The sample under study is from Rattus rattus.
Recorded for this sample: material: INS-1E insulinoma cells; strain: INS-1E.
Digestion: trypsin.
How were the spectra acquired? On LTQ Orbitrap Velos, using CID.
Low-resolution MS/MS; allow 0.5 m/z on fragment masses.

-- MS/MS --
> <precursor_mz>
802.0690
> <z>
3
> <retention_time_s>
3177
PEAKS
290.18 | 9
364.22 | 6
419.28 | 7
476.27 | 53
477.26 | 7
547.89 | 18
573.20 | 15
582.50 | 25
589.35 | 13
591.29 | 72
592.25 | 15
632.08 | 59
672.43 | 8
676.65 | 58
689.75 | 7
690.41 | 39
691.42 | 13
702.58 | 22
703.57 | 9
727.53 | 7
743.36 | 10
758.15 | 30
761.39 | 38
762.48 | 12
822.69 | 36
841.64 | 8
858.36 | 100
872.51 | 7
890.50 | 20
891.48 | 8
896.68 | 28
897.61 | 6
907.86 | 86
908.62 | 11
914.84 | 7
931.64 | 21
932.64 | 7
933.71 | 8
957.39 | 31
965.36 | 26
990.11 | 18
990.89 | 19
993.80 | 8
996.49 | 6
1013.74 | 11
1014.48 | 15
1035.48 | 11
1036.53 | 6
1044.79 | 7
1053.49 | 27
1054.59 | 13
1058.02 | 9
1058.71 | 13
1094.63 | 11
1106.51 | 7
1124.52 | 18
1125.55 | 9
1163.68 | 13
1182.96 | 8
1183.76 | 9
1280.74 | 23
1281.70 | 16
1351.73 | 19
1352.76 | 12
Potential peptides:
#1 (+304.21)-NGIITQYSVAYEAVDGEDR (prob. 99%)
Elemental formula: C97[13C]7H162N27[15N]O37; Theoretical neutral mass: 2403.1861 Da; Intensity explained: 79%; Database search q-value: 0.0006; Measured neutral mass: 2403.185 Da
Peaks accounted for: 290.18 (y2) | 476.27 (y4) | 591.29 (y5) | 690.41 (y6) | 761.39 (y7) | 890.50 (y8) | 1053.49 (y9) | 1124.52 (y10) | 589.35 (b3) | 702.58 (b4) | 931.64 (b6) | 1094.63 (b7) | 547.89 (b7²⁺) | 1280.74 (b9) | 1351.73 (b10) | 676.65 (b10²⁺) | 758.15 (b11²⁺) | 822.69 (b12²⁺) | 858.36 (b13²⁺) | 907.86 (b14²⁺) | 1058.02 (b17²⁺) | 573.20 (y5-H2O) | 672.43 (y6-H2O) | 743.36 (y7-H2O) | 872.51 (y8-H2O) | 1035.48 (y9-H2O) | 1163.68 (b8-H2O) | 632.08 (b9-H2O²⁺) | 965.36 (y17²⁺ or b15²⁺) | 993.80 (b16²⁺ or y18²⁺) | 477.26 (y4+i) | 592.25 (y5+i) | 691.42 (y6+i) | 703.57 (b4+i) | 762.48 (y7+i) | 891.48 (y8+i) | 932.64 (b6+i) | 1036.53 (y9-H2O+i) | 1054.59 (y9+i) | 1125.55 (y10+i) | 1281.70 (b9+i) | 1352.76 (b10+i)